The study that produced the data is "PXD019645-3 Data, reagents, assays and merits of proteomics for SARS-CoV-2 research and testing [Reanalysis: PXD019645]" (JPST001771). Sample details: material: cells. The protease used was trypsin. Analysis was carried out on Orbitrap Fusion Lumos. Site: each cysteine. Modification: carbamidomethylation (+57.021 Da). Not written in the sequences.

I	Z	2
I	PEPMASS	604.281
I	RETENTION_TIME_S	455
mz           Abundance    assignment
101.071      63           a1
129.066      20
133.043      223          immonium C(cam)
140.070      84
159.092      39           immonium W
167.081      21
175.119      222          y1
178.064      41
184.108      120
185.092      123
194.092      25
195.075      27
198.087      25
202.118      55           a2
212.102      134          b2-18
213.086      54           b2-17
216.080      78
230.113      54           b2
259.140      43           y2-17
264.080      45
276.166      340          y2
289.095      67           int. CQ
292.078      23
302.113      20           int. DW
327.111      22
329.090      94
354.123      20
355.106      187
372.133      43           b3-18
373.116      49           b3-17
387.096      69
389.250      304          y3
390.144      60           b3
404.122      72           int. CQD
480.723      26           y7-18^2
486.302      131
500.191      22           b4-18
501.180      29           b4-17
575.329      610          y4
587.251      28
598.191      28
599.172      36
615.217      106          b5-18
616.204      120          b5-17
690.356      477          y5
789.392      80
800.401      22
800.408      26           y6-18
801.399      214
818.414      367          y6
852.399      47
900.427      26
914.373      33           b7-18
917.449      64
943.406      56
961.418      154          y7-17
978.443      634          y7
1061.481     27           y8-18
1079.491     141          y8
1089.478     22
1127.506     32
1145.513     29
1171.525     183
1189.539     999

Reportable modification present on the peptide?
No, there is none to report.

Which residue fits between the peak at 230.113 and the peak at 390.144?
For a gap of 160.031, the match is cysteine (C) with carbamidomethylation, with residue mass 160.031.

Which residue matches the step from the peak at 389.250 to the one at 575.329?
The separation is 186.079, consistent with tryptophan (W) at residue mass 186.079.

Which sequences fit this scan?
QTCQDWLTR - 99%